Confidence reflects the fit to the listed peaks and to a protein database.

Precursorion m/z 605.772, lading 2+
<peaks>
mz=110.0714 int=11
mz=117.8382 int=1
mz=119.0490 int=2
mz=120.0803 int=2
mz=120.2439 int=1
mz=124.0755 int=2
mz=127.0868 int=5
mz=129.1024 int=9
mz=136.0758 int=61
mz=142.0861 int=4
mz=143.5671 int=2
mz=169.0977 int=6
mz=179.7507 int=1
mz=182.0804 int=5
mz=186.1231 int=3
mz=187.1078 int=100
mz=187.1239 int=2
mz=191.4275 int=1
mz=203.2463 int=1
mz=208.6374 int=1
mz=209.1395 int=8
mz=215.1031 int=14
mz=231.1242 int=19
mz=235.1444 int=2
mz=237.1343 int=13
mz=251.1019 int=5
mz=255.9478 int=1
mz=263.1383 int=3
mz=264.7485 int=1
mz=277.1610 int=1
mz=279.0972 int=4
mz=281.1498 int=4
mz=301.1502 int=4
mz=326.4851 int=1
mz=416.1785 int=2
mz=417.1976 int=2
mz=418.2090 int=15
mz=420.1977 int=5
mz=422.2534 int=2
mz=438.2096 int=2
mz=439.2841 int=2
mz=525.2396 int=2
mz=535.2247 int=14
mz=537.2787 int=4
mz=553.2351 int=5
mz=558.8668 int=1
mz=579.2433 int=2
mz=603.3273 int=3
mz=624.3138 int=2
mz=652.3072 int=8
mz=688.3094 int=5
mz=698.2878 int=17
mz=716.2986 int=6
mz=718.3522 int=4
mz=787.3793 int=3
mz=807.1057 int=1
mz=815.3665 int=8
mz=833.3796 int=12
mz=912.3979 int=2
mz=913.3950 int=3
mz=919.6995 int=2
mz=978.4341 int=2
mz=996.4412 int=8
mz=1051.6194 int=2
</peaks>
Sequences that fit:
* DVYDDGKHVY: firm
PTMs: none
Calculated monoisotopic mass: 1209.5302 Da
Source protein: Ribosomal protein S6 kinase alpha-1 (RPS6KA1, Q15418)
Residues: 477-486
Order not shown by the fragments: D1-V2, G6-K7
Fragment annotation: 182.0804 (y1), 281.1498 (y2), 418.2090 (y3), 603.3273 (y5), 718.3522 (y6), 833.3796 (y7), 417.1976 (y7 2+), 996.4412 (y8), 215.1031 (b2), 263.1383 (y2-H2O), 815.3665 (y7-H2O), 978.4341 (y8-H2O), 187.1078 (a2), 186.1231 (int(GK)), 209.1395 (int(HV-CO)), 237.1343 (int(HV)), 251.1019 (int(YD-CO)), 279.0972 (int(YD)), 301.1502 (int(DGK)), 416.1785 (int(DDGK)), 422.2534 (int(GKHV)), 438.2096 (int(DGKH)), 110.0714 (imm H), 136.0758 (imm Y)

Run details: The sample was sourced from Homo sapiens. Sample conditions: material: peripheral blood mononuclear cells; clinical group: acute myeloid leukemia; extract: HLA-bound peptides (immunoprecipitation). The spectra come from peptides that were not subjected to protease digestion. MS/MS fragmentation: HCD.